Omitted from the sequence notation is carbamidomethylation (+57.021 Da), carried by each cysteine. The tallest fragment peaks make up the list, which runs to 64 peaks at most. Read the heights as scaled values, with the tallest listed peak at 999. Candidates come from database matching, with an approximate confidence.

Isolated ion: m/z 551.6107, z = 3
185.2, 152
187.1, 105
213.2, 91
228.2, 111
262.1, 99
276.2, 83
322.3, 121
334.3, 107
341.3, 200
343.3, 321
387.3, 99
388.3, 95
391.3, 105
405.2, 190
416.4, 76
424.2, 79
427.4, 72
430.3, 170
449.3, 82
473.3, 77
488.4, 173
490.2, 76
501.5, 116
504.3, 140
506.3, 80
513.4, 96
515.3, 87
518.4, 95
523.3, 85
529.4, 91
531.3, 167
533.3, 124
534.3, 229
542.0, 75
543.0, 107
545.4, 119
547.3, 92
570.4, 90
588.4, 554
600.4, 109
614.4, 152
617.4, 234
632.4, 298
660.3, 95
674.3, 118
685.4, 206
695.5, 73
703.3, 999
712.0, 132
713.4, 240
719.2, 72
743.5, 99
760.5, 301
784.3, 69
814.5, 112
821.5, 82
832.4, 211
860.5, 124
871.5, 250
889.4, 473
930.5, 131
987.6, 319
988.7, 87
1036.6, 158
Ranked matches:
#1 IVQFEFGEDGTSPVK (firm)
Molecular formula: C75H113N17O25
Bond coverage: 11 of 14
Observed mass: 1651.810 Da
Peak identities: 343.3 is y3 +PVK, 430.3 is y4 +S, 531.3 is y5 +T, 588.4 is y6 +G, 703.3 is y7 +D, 832.4 is y8 +E, 889.4 is y9 +G, 1036.6 is y10 +F, 213.2 is b2 +IV, 341.3 is b3 +Q, 488.4 is b4 +F, 617.4 is b5 +E, 821.5 is b7 +FG, 533.3 is b9(2+) +ED, 228.2 is y2-H2O, 871.5 is y9-H2O, 695.5 is b13-H2O(2+), 185.2 is a2

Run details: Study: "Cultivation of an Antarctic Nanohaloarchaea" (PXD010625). Sample details: run type: fraction series; organism: Candidatus Nanohaloarchaeum antarcticus with Halorubrum lacusprofundi (enrichment co-culture); material: cells (whole cell protein extract); extract: SDS-PAGE gel slice, in-gel trypsin digest; fraction: gel slice 95-175 kDa. Peptides were produced with trypsin as the protease. Data were collected on Orbitrap Fusion Lumos. Fragment m/z values are accurate only to about 0.5.